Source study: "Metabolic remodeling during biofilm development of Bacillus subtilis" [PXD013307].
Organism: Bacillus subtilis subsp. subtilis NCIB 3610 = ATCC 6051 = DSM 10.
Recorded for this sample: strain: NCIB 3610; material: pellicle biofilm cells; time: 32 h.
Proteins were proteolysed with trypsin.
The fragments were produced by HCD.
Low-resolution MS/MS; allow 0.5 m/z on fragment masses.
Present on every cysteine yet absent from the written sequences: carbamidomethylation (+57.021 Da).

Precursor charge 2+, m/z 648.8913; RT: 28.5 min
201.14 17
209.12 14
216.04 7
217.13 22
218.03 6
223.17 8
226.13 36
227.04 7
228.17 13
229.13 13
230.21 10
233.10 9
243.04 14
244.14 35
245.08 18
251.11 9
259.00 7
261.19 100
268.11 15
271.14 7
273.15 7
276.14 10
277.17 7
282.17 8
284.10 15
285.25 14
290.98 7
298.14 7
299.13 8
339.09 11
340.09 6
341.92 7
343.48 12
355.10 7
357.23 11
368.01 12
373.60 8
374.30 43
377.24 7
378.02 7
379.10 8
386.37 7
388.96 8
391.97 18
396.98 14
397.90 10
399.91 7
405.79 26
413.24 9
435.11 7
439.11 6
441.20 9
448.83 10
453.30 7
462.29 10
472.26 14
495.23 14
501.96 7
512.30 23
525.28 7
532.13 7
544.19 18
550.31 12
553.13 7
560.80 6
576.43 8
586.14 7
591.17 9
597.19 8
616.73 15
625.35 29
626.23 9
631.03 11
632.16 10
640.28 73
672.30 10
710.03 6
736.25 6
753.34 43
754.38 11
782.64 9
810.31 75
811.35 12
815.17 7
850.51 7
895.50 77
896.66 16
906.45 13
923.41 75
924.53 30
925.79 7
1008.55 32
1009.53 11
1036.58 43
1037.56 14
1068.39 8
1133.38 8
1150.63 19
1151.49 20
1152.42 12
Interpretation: QRQVIQGIINK (secure, 99%)
Monoisotopic mass: 1295.7674 Da
Error: +0.5 ppm
Intensity explained: 46%
Bonds covered: 8 of 10
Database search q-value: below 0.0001
Neutral mass: 1295.768 Da
Residues the ladder does not order: Q1-Q3
Ions assigned: 261.19 is y2, 923.41 is b8, 810.31 is b7, 640.28 is precursor-H2O^2, 1036.58 is b9, 374.30 is y3, 753.34 is b6, 244.14 is y2-NH3, 924.53 is b8+i, 625.35 is b5, 512.30 is b4, 1150.63 is b10, 544.19 is y5, 268.11 is b2-NH3, 495.23 is b4-NH3, 243.04 is y2-H2O, 1037.56 is b9+i, 906.45 is b8-NH3, 811.35 is b7+i, 357.23 is y3-NH3, 754.38 is b6+i, 672.30 is y6, 626.23 is b5+i, 413.24 is b3, 736.25 is b6-NH3